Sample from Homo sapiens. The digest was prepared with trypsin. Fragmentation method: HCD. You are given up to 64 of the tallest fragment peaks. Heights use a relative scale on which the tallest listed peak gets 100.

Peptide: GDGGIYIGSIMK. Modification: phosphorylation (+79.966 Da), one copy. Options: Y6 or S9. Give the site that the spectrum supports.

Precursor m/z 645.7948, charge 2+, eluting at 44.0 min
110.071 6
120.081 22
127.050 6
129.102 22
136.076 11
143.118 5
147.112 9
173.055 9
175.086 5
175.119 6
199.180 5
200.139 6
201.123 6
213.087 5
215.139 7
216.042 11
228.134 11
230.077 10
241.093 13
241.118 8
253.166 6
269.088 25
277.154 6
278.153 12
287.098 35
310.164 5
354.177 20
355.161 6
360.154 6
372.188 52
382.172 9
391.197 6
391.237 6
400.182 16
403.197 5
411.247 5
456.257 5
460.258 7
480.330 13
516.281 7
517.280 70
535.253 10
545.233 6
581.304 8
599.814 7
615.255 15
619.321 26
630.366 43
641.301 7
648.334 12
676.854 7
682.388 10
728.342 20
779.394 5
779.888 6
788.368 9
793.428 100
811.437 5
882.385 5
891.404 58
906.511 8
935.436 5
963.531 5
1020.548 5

A modification at S9 accounts for y5 at 615.255 and y6 at 728.342, whereas one at Y6 does not. The modified site is S9, giving GDGGIYIGS(ph)IMK.

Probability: 99%
Marked peaks:
129.102 → y1-H2O
136.076 → immonium Y
147.112 → y1
173.055 → b2
228.134 → internal GGI
230.077 → b3
269.088 → b4-H2O
277.154 → internal IY
278.153 → y2
287.098 → b4
372.188 → a5
382.172 → b5-H2O
391.197 → internal GGIY
391.237 → y3
400.182 → b5
460.258 → y4-H3PO4
517.280 → y5-H3PO4
545.233 → b6-H2O
615.255 → y5
630.366 → y6-H3PO4
728.342 → y6
793.428 → y7-H3PO4
891.404 → y7
906.511 → y8-H3PO4
963.531 → y9-H3PO4
1020.548 → y10-H3PO4